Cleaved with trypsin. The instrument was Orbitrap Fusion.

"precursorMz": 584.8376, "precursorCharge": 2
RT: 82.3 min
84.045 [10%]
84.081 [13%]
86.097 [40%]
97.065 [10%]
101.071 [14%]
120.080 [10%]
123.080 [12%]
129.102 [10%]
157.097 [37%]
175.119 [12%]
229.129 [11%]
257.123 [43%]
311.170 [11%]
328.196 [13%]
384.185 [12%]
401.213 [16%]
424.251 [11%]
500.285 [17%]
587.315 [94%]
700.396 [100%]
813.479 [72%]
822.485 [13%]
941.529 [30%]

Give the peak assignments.
84.045 [imm(E-H2O)], 86.097 [imm(L/I)], 129.102 [a2], 157.097 [b2], 175.119 [y1], 257.123 [int(GAGA)], 384.185 [y3-NH3], 401.213 [y3], 500.285 [y4], 587.315 [y5], 700.396 [y6], 813.479 [y7], 941.529 [y9]

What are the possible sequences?
VGAGALLSVPER
Reliability: 99%
Also possible: nothing close